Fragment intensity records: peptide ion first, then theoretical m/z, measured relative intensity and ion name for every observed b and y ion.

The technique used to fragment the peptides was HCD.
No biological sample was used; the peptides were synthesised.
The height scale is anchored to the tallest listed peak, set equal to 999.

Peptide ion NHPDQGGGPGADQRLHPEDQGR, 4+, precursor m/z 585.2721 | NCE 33
175.119 174 y1
252.109 999 b2
351.164 689 y6++
360.199 416 y3
412.546 204 y10+++
475.226 270 y4
525.926 440 y14+++
544.933 160 y15+++
604.269 145 y5
618.316 669 y10++
675.829 124 y11++
696.326 446 y20+++
701.321 513 y6
739.858 414 y13++
763.312 304 b8
788.385 530 y14++
816.896 154 y15++
845.406 294 y16++
873.917 339 y17++
932.428 124 b18++
937.946 163 y18++
995.460 254 y19++

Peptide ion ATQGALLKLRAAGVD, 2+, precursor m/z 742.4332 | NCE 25
134.045 15 y1
173.092 48 b2
301.151 37 b3
358.172 114 b4
429.209 171 b5
432.209 62 y5
526.832 46 b10++
528.332 35 y10++
542.293 178 b6
562.351 100 b11++
588.310 222 y6
592.362 168 y12++
597.870 363 b12++
626.380 148 b13++
655.377 165 b7
656.391 485 y13++
675.914 999 b14++
701.394 339 y7
706.915 169 y14++
783.472 67 b8
829.489 371 y8
896.556 124 b9
942.573 335 y9
1052.657 41 b10
1055.657 227 y10
1126.694 66 y11
1183.716 195 y12
1311.774 41 y13

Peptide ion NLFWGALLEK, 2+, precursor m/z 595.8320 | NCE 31
147.113 92 y1
228.134 531 b2
276.155 108 y2
375.203 489 b3
389.239 179 y3
408.734 14 y7++
482.269 30 y8++
502.324 128 y4
561.282 25 b4
573.361 77 y5
630.382 707 y6
816.461 918 y7
963.530 999 y8
1076.614 19 y9

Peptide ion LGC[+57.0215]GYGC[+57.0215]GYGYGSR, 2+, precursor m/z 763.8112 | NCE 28
171.113 38 b2
175.119 49 y1
262.151 44 y2
319.172 162 y3
331.143 214 b3
388.165 66 b4
482.236 73 y4
539.257 302 y5
551.228 130 b5
598.743 35 y11++
608.250 45 b6
678.758 396 y12++
702.321 63 y6
707.269 198 y13++
759.342 338 y7
919.373 219 y8
976.394 999 y9
1139.458 204 y10
1196.479 466 y11

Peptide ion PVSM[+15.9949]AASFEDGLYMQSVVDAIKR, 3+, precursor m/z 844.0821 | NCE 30
175.119 328 y1
197.128 384 b2
284.160 205 b3
303.214 150 y2
400.753 46 y7++
416.298 111 y3
431.196 143 b4
444.269 103 y8++
487.335 471 y4
502.233 201 b5
508.298 130 y9++
573.270 385 b6
573.819 241 y10++
602.362 410 y5
655.350 243 y11++
660.302 144 b7
701.430 678 y6
740.403 109 y13++
797.917 83 y14++
800.499 450 y7
807.371 103 b8
862.438 71 y15++
887.531 999 y8
935.972 57 y16++
979.488 235 y17++
1015.007 156 y18++
1015.589 740 y9
1050.525 128 y19++
1108.462 434 b11
1124.043 80 y20++
1146.630 628 y10
1167.559 291 y21++
1221.546 326 b12
1309.693 376 y11
1384.609 113 b13
1479.799 68 y13

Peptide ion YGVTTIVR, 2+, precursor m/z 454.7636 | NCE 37
175.119 433 y1
221.092 563 b2
274.187 111 y2
320.160 21 b3
387.271 155 y3
421.208 7 b4
488.319 385 y4
589.367 999 y5
688.435 273 y6
745.457 827 y7

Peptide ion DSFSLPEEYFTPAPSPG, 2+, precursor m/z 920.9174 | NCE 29
173.092 999 y2
203.066 41 b2
260.124 84 y3
350.135 95 b3
357.177 538 y4
428.214 51 y5
437.167 110 b4
525.267 549 y6
550.251 62 b5
626.314 264 y7
773.383 34 y8
905.389 22 b8
936.446 74 y9
1065.489 13 y10
1068.452 31 b9
1215.520 16 b10
1291.584 165 y12
1316.568 24 b11

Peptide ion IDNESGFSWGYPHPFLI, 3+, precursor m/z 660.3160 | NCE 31
132.102 421 y1
229.118 770 b2
245.186 252 y2
343.161 197 b3
472.204 106 b4
489.307 907 y4
616.257 53 b6
626.366 145 y5
723.419 999 y6
763.326 60 b7
850.358 55 b8
886.482 189 y7
943.504 922 y8
1129.583 96 y9
1216.615 89 y10

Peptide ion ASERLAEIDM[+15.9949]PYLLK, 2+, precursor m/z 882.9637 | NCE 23
147.113 111 y1
260.197 253 y2
373.281 104 y3
633.397 142 y5
696.827 262 b12++
753.369 292 b13++
757.384 181 b7
780.432 793 y6
809.911 253 b14++
870.468 109 b8
895.459 86 y7
985.495 999 b9
1008.543 89 y8
1132.530 280 b10
1321.707 88 y11
1392.646 103 b12
1505.730 237 b13
1618.815 186 b14

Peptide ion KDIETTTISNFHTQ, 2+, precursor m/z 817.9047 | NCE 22
244.129 74 b2
248.124 84 y2
357.213 65 b3
385.183 138 y3
486.256 185 b4
532.251 84 y4
587.304 90 b5
688.351 90 b6
694.346 607 b12++
733.326 551 y6
744.870 999 b13++
789.399 210 b7
846.410 232 y7
902.483 432 b8
947.458 211 y8
1048.506 229 y9
1149.553 195 y10
1250.626 68 b11
1278.596 76 y11
1387.685 185 b12
1391.680 90 y12

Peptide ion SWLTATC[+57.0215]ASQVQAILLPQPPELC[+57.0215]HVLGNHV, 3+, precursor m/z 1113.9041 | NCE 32
255.145 109 y2
274.119 776 b2
369.188 45 y3
387.203 166 b3
426.210 64 y4
488.250 123 b4
539.294 80 y5
559.287 39 b5
637.819 106 y11++
686.346 999 y12++
750.375 42 y13++
775.421 39 y7
798.901 123 y14++
855.443 107 y15++
891.403 43 b8
935.452 51 y8
1048.536 67 y9
1106.494 60 b10
1274.631 107 y11
1371.684 792 y12
1404.658 61 b13
1499.742 45 y13
1596.795 589 y14
1709.879 81 y15